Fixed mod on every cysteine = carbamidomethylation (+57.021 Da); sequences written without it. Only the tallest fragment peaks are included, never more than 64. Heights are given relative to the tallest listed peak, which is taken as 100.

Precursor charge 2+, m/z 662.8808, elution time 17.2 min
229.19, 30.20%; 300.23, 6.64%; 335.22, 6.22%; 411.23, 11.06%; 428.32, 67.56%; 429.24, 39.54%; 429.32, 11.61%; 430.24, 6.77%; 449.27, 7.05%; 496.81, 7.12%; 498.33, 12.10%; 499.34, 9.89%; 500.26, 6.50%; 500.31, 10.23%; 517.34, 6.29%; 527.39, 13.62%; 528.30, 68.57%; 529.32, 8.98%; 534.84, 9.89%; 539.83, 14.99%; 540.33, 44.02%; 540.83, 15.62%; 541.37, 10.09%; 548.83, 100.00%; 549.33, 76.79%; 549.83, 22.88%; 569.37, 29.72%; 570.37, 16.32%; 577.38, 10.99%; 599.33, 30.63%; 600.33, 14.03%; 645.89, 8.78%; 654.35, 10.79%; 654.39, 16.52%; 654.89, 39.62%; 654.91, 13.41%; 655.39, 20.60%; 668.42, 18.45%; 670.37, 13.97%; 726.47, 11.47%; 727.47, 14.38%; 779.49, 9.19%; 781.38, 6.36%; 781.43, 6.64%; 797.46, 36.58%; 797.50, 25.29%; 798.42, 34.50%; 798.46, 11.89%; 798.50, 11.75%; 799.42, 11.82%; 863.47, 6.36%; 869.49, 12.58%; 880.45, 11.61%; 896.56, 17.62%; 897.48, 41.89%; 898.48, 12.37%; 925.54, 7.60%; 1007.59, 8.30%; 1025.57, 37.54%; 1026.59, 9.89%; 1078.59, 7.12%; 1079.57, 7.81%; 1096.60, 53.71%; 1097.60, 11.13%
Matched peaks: 229.19 y2; 411.23 b4-H2O or y4-NH3; 428.32 y4; 500.31 a5; 527.39 y5; 528.30 b5; 529.32 b5 13C; 548.83 b11(2+); 577.38 y11(2+); 599.33 b6; 600.33 b6 13C; 655.39 y6; 670.37 b7; 726.47 y7; 779.49 y8-H2O; 781.43 b8-NH3; 797.46 y8; 869.49 a9; 880.45 b9-NH3; 896.56 y9; 897.48 b9; 898.48 b9 13C; 1007.59 b10-H2O or y10-H2O; 1025.57 y10; 1026.59 y10 13C; 1078.59 b11-H2O; 1079.57 b11-NH3; 1096.60 b11; 1097.60 b11 13C
ID: NGKEVAAQVKAPL - 99%
Mods: none; Formula: C58H101N17O18; Theoretical neutral mass: 1323.7510 Da; Cleavages seen: 9 of 12; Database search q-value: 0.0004; Protein match: Parkinson disease protein 7 (PARK7, Q99497); Position in protein: 173-185; Measured neutral mass: 1323.747 Da

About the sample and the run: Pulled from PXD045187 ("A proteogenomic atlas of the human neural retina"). The biological source of the sample is Homo sapiens. The sample: material: neural retina; clinical group: healthy (no visual impairment). The sample was digested using chymotrypsin. Data acquired on timsTOF Pro 2. Fragments were measured at unit resolution, so match them within 0.5 m/z.